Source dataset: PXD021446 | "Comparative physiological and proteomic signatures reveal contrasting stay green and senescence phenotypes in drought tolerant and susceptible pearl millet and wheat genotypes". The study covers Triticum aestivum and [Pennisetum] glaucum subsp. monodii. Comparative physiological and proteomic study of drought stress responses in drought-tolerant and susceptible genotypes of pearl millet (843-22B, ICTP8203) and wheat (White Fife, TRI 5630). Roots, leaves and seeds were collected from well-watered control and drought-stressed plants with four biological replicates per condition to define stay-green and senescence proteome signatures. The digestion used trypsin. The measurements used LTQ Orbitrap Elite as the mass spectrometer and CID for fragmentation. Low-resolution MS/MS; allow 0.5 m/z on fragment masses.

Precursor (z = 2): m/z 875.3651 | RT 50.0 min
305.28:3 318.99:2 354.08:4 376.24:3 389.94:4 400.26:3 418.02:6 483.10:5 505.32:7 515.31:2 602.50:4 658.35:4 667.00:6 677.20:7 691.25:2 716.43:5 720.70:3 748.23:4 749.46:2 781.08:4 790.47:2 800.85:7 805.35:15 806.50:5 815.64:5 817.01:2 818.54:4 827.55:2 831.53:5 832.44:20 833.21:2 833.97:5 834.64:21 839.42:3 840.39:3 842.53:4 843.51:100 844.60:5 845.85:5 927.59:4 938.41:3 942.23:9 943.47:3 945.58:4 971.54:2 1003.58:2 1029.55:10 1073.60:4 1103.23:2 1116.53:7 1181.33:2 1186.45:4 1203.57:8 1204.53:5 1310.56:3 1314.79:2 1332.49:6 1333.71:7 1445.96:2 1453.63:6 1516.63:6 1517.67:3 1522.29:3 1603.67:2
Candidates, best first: {"(+42.01)-M(+15.99)EVESSSHGAGDEAASK": "99%"}
Modifications: acetylation on the N-terminus and oxidation on M1 | Chemical formula: C68H108N20O32S | Intensity explained: 32% | Bonds covered: 14 of 16 | Neutral mass: 1748.716 Da
Fragment assignments:
805.35  y9
1029.55  y11
942.23  y10
1203.57  y13
1116.53  y12
505.32  y5
677.20  y7
1332.49  y14
1516.63  b15
418.02  b3
806.50  y9 iso1
1204.53  y13 iso1
716.43  y15^2
1073.60  b10
1186.45  y13-17
748.23  y8
305.28  y3
376.24  y4
1517.67  b15 iso1
400.26  b3-18
790.47  b7-18
318.99  b2
515.31  y11^2
1603.67  b16